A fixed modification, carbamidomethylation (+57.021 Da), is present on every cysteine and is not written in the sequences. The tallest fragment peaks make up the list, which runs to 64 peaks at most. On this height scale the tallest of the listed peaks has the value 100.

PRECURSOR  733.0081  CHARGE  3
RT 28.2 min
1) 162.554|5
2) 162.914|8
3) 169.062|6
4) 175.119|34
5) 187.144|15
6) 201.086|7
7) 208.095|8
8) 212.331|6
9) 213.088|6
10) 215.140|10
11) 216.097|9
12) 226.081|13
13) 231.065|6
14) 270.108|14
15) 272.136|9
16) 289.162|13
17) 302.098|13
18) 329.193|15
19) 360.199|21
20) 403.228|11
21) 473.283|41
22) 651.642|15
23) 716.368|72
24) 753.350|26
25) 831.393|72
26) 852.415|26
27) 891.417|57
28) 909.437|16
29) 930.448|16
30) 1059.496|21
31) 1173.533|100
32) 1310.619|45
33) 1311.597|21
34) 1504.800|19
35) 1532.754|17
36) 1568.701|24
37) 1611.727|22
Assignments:
  175.119 y1
  187.144 a2
  201.086 int AE
  215.140 b2
  216.097 int TN
  272.136 y2-NH3
  289.162 y2
  360.199 y3
  473.283 y4
  716.368 y6
  831.393 y7
  930.448 y8
  1059.496 y9
  1173.533 y10
  1310.619 y11
  1568.701 y13
Candidate peptides:
1. ITNQTAEEHNEVDNELANR (prob. 99%)
PTMs: none
Elemental formula: C88H141N29O37
Share of listed intensity explained: 61%
Backbone bonds with an ion: 12 of 18
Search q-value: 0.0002
Neutral mass: 2196.002 Da
Residues the ladder does not order: I1-T2, N3-A6, N14-E15

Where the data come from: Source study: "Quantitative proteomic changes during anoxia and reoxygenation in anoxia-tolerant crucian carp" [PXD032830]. The sample: organism: Carassius carassius. The peptides come from proteins digested with trypsin. Acquisition was done on Q Exactive.